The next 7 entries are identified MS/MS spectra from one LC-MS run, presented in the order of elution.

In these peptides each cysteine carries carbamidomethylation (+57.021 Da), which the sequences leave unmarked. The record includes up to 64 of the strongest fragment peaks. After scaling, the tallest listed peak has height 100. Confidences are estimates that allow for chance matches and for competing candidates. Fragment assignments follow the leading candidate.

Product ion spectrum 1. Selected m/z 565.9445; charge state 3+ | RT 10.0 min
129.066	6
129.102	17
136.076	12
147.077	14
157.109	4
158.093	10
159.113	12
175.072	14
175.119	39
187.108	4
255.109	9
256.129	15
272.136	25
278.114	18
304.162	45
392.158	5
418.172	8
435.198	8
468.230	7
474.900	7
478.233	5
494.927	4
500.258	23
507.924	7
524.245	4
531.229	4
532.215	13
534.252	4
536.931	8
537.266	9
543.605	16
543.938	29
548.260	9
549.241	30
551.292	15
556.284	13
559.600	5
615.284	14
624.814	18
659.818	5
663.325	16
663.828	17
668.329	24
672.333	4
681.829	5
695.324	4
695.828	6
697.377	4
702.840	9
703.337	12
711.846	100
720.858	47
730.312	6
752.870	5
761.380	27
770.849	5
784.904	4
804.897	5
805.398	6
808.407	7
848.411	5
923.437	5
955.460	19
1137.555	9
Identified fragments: 175.119 [y1 +R]; 500.258 [y6]; 615.284 [y7 +D]; 730.312 [y8 +D]; 955.460 [y10 +PK]; 478.233 [y10^2+]; 556.284 [y11^2+ +R]; 624.814 [y12^2+ +H]; 668.329 [y13^2+ +S]; 711.846 [y14^2+ +S]; 474.900 [y14^3+]; 761.380 [y15^2+ +V]; 507.924 [y15^3+]; 804.897 [y16^2+ +S]; 536.931 [y16^3+]; 175.072 [b2 +SS]; 157.109 [y1-H2O]; 158.093 [y1-NH3]; 659.818 [y13-NH3^2+]; 702.840 [y14-H2O^2+]; 703.337 [y14-NH3^2+]; 752.870 [y15-NH3^2+]; 256.129 [b3-H2O]; 147.077 [a2]; 848.411 [prec^2+]; 159.113 [int(SV-CO)]; 187.108 [int(SV)]; 468.230 [int(SSHR)]; 537.266 [y16^3+ 13C]; 805.398 [y16^2+ 13C]
Proposed peptides:
- SSVSSHRPKDDGGGGPR	almost certain
Molecular formula: C67H110N26O26
Mass error: +1.9 ppm
Source protein: Zinc finger protein 318 (ZNF318, Q5VUA4)
Position in protein: 8-24

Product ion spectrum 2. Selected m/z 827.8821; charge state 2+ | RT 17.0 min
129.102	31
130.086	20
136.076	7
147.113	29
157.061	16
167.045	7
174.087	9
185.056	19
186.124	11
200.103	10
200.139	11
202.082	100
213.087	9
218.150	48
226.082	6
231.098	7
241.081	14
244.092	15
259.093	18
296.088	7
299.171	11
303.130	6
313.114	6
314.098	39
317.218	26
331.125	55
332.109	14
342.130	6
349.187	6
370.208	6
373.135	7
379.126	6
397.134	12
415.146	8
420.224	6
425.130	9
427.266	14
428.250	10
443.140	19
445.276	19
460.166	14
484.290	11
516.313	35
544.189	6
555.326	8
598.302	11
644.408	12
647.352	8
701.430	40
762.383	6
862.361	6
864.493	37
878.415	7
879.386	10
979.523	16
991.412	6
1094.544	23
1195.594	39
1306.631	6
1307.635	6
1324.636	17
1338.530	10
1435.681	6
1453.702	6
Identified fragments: 147.113 [y1 +K]; 218.150 [y2 +A]; 317.218 [y3 +V]; 445.276 [y4 +Q]; 516.313 [y5 +A]; 644.408 [y6 +K]; 701.430 [y7 +G]; 864.493 [y8 +Y]; 979.523 [y9 +D]; 1094.544 [y10 +D]; 1195.594 [y11 +T]; 598.302 [y11^2+]; 1324.636 [y12 +E]; 202.082 [b2 +SN]; 331.125 [b3 +E]; 460.166 [b4 +E]; 129.102 [y1-H2O]; 130.086 [y1-NH3]; 200.139 [y2-H2O]; 427.266 [y4-H2O]; 428.250 [y4-NH3]; 1306.631 [y12-H2O]; 1435.681 [y13-H2O]; 185.056 [b2-NH3]; 313.114 [b3-H2O]; 314.098 [b3-NH3]; 443.140 [b4-NH3]; 544.189 [b5-NH3]; 174.087 [a2]; 303.130 [a3]; 186.124 [int(GK)]; 200.103 [int(AQ)]; 213.087 [int(ET-H2O)]; 226.082 [int(NE-H2O)]; 231.098 [int(ET)]; 241.081 [int(EE-H2O)]; 244.092 [int(NE)]; 259.093 [int(EE)]; 299.171 [int(AQV)]; 332.109 [int(TDD)]; 349.187 [int(YGK)]; 370.208 [int(AQVA)]; 373.135 [int(NEE)]; 420.224 [int(YGKA)]; 136.076 [imm Y]; 1307.635 [y12-H2O 13C]
Proposed peptides:
- SNEETDDYGKAQVAK	almost certain
Molecular formula: C68H107N19O29
Mass error: +0.9 ppm
Source protein: Cyclin-dependent kinase 12 (CDK12, Q9NYV4)
Position in protein: 154-168

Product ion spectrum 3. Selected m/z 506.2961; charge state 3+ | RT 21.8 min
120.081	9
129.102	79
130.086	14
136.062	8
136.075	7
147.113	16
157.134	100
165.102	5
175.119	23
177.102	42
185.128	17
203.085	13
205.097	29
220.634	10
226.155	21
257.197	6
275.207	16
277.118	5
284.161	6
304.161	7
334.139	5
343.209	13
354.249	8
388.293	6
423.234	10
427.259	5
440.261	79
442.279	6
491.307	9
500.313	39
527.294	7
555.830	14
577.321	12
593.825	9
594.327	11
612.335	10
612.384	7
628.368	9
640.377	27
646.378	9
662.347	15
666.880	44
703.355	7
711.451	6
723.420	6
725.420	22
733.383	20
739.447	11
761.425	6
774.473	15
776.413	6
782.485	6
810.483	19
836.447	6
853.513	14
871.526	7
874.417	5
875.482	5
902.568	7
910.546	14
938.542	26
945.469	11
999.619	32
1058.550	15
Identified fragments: 147.113 [y1 +K]; 275.207 [y2 +K]; 388.293 [y3 +I]; 646.378 [y5 +EE]; 774.473 [y6 +K]; 902.568 [y7 +K]; 999.619 [y8 +P]; 500.313 [y8^2+]; 666.880 [y11^2+ +GFE]; 723.420 [y12^2+ +L]; 185.128 [b2 +AL]; 129.102 [y1-H2O]; 130.086 [y1-NH3]; 257.197 [y2-H2O]; 628.368 [y5-H2O]; 491.307 [y8-H2O^2+]; 555.830 [y9-H2O^2+]; 157.134 [a2]; 334.139 [int(GFE)]; 354.249 [int(PKK)]; 612.335 [int(PKKEE)]; 725.420 [int(PKKEEI)]; 120.081 [imm F]
Proposed peptides:
- ALGFEPKKEEIKK	almost certain
Molecular formula: C70H117N17O20
Mass error: +0.3 ppm
Source protein: Centrin-2 (CETN2, P41208)
Position in protein: 59-71

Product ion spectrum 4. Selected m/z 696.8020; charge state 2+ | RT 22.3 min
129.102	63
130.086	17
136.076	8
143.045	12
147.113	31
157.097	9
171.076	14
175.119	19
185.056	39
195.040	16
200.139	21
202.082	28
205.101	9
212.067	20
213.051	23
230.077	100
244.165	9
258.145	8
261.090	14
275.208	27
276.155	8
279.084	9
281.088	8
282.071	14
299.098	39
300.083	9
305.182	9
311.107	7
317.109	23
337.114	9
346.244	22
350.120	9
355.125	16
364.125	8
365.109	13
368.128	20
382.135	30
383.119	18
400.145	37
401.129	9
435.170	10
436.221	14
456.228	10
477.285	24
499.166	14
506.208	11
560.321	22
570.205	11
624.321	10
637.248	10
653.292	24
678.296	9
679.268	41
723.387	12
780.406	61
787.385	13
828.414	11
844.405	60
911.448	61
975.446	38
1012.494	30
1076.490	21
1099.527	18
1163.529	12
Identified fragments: 147.113 [y1 +K]; 275.208 [y2 +K]; 346.244 [y3 +A]; 477.285 [y4 +M]; 624.321 [y5 +M(ox)]; 787.385 [y6 +Y]; 844.405 [y7 +G]; 975.446 [y8 +M]; 1076.490 [y9 +T]; 1163.529 [y10 +S]; 230.077 [b2 +DN]; 317.109 [b3 +S]; 129.102 [y1-H2O]; 130.086 [y1-NH3]; 560.321 [y5-CH4SO]; 723.387 [y6-CH4SO]; 780.406 [y7-CH4SO]; 911.448 [y8-CH4SO]; 1012.494 [y9-CH4SO]; 1099.527 [y10-CH4SO]; 212.067 [b2-H2O]; 213.051 [b2-NH3]; 299.098 [b3-H2O]; 300.083 [b3-NH3]; 400.145 [b4-H2O]; 401.129 [b4-NH3]; 202.082 [a2]; 200.139 [int(AK)]; 279.084 [int(M(ox)M)]; 311.107 [int(YM(ox))]; 350.120 [int(M(ox)MA)]; 368.128 [int(GYM(ox))]; 499.166 [int(MGYM(ox))]; 136.076 [imm Y]
Proposed peptides:
- DNSTMGYM(ox)MAKK	highly likely
Molecular formula: C56H93N15O20S3
Mass error: +0.8 ppm

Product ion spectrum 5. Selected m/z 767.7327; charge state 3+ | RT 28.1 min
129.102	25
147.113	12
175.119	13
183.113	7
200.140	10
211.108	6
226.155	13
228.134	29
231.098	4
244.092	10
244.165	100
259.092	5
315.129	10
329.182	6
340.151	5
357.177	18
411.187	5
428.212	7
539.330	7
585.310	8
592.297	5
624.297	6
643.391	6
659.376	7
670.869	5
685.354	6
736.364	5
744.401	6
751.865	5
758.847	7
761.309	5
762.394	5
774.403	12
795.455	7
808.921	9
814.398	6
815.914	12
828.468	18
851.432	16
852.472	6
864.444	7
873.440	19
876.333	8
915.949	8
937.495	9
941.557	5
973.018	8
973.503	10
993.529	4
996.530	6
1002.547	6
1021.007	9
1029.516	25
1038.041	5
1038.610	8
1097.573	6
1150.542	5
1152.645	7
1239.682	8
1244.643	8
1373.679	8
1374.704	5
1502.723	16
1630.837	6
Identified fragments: 147.113 [y1 +K]; 244.165 [y2 +P]; 643.391 [y5 +KRD]; 828.468 [y7 +GQ]; 941.557 [y8 +L]; 1038.610 [y9 +P]; 1152.645 [y11 +GG]; 1239.682 [y12 +S]; 670.869 [y13^2+ +T]; 744.401 [y14^2+ +F]; 808.921 [y15^2+ +E]; 873.440 [y16^2+ +E]; 937.495 [y17^2+ +K]; 973.018 [y18^2+ +A]; 228.134 [b2 +LN]; 357.177 [b3 +E]; 428.212 [b4 +A]; 685.354 [b6 +KE]; 814.398 [b7 +E]; 1029.516 [b19^2+]; 129.102 [y1-H2O]; 226.155 [y2-H2O]; 864.444 [y16-H2O^2+]; 211.108 [b2-NH3]; 340.151 [b3-NH3]; 411.187 [b4-NH3]; 1021.007 [b19-NH3^2+]; 200.140 [a2]; 329.182 [a3]; 231.098 [int(EE-CO)]; 244.092 [int(NE)]; 259.092 [int(EE)]; 315.129 [int(NEA)]
Proposed peptides:
- LNEAKEEFTSGGPLGQKRDPK	almost certain
Molecular formula: C99H161N29O34
Mass error: +0.1 ppm
Source protein: Platelet-activating factor acetylhydrolase IB subunit beta (PAFAH1B1, P43034)
Position in protein: 72-92

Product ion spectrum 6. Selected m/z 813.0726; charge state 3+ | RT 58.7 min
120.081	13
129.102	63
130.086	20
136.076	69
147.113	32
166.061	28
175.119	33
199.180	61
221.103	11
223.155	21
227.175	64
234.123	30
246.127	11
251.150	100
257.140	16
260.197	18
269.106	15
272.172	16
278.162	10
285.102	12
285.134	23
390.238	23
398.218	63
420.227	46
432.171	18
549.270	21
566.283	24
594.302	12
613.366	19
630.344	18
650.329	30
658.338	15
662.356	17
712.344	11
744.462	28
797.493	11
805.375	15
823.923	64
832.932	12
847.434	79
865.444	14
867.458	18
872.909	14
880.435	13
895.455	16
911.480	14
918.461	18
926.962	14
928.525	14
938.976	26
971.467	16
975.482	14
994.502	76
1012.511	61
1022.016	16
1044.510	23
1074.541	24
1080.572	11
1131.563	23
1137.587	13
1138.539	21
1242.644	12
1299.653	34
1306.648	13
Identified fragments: 147.113 [y1 +K]; 260.197 [y2 +L]; 420.227 [y3 +C]; 549.270 [y4 +E]; 662.356 [y5 +L]; 847.434 [y7 +GQ]; 994.502 [y8 +F]; 1131.563 [y9 +H]; 566.283 [y9^2+]; 1299.653 [y11 +PA]; 650.329 [y11^2+]; 227.175 [b2 +LL]; 390.238 [b3 +Y]; 658.338 [b5 +MH]; 805.375 [b6 +M(ox)]; 918.461 [b7 +L]; 975.482 [b8 +G]; 1138.539 [b9 +Y]; 129.102 [y1-H2O]; 130.086 [y1-NH3]; 911.480 [b8-CH4SO]; 1074.541 [b9-CH4SO]; 199.180 [a2]; 630.344 [a5]; 257.140 [int(HF-CO)]; 269.106 [int(MH)]; 285.102 [int(HM(ox))]; 285.134 [int(HF)]; 432.171 [int(YMH)]; 120.081 [imm F]; 136.076 [imm Y]
Proposed peptides:
- LLYMHM(ox)LGYPAHFGQLECLK	highly likely
Molecular formula: C112H169N27O28S3
Mass error: +6.9 ppm
Source protein: AP-1 complex subunit gamma-1 (AP1G1, O43747)
Position in protein: 53-72

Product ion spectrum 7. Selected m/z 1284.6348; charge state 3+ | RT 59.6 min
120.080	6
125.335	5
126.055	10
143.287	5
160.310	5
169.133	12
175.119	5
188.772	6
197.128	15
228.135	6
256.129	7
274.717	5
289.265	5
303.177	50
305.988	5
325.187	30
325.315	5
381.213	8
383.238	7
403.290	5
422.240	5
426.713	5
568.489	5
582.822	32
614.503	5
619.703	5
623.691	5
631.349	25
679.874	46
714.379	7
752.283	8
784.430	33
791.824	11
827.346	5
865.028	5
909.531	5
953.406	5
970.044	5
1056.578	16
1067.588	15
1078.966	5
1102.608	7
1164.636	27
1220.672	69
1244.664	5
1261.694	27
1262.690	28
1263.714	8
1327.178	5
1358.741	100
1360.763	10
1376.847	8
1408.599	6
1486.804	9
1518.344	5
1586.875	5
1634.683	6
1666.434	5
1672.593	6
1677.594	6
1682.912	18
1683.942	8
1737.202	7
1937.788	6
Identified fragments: 175.119 [y1 +R]; 303.177 [y2 +Q]; 784.430 [y7]; 1067.588 [y10 +PSV]; 1164.636 [y11 +P]; 582.822 [y11^2+]; 1261.694 [y12 +P]; 631.349 [y12^2+]; 1358.741 [y13 +P]; 679.874 [y13^2+]; 1486.804 [y14 +Q]; 1682.912 [y16 +PV]; 1244.664 [y12-NH3]; 169.133 [int(PV-CO)]; 197.128 [int(PV)]; 228.135 [int(VQ)]; 325.187 [int(PVQ)]; 381.213 [int(PPSV)]; 422.240 [int(PVQP)]; 120.080 [imm F]; 1262.690 [y12 13C]
Proposed peptides:
- SNKFQNSSVEDDDDVVFIEPVQPPPPSVPVVADQR via the M+1 peak	highly likely
Molecular formula: C169H260N44O59
Source protein: Zinc finger MYM-type protein 2 (ZMYM2, Q9UBW7)
Position in protein: 46-80

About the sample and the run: Sample organism: Homo sapiens. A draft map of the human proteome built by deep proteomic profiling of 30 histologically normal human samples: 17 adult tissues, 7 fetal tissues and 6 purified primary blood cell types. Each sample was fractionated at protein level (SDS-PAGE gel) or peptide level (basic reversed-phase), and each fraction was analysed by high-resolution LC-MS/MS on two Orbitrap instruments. Experimental condition: clinical group: histologically normal; time: fetal; material: ovary; extract: basic reversed-phase peptide fractionation; method: basic reversed-phase fractionation, LTQ Orbitrap Elite; fraction: 04. The peptides come from proteins digested with trypsin. Fragmentation | HCD.